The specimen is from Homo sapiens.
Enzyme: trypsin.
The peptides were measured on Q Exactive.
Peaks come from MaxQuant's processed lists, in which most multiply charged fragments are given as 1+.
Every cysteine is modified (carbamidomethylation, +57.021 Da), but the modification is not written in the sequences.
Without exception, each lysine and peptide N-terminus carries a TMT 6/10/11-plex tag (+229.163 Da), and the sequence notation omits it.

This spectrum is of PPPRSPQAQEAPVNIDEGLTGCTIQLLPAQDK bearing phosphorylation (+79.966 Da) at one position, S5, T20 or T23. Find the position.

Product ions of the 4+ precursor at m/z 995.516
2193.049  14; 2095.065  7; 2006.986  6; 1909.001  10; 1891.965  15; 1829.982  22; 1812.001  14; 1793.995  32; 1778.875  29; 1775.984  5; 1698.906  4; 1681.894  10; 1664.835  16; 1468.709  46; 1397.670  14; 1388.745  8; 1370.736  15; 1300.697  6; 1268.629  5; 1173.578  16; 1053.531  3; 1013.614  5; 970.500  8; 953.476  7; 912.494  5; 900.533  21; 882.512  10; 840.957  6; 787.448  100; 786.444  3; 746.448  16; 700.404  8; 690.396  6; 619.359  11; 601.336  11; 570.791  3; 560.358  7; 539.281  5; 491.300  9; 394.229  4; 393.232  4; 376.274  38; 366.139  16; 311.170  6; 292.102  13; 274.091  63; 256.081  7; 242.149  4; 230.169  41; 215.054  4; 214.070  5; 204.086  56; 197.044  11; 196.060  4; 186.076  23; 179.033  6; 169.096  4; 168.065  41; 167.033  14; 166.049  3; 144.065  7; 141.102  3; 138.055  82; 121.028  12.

Fits S5, not T20: b11 at 1468.709, b13 at 1664.835 and b14 at 1778.875. Evidence: b11 at 1468.709, b13 at 1664.835 and b14 at 1778.875. Fits S5. Does not fit T23. The position is S5, as in PPPRS[Phospho]PQAQEAPVNIDEGLTGCTIQLLPAQDK.

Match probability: 0.90
Assignments: {"y5": 787.448, "b11": 1468.709, "whole tag": 230.169, "y1": 376.274, "b15-H3PO4": 1793.995, "b14": 1778.875, "y6": 900.533, "b13": 1664.835, "b5-H3PO4": 746.448, "b15": 1891.965, "b11-H3PO4": 1370.736, "b10": 1397.670, "b18": 2193.049, "y3": 619.359, "b16-H3PO4": 1909.001, "y2": 491.300, "b18-H3PO4": 2095.065, "y4": 690.396, "b16": 2006.986, "b14-H3PO4 2+": 840.957, "internal-PVN": 311.170, "y7": 1013.614, "b9": 1268.629, "internal-PVNID": 539.281, "y5 2+": 394.229, "internal-IQ": 242.149, "internal-AP": 169.096, "internal-AP-CO": 141.102, "b8 2+": 570.791}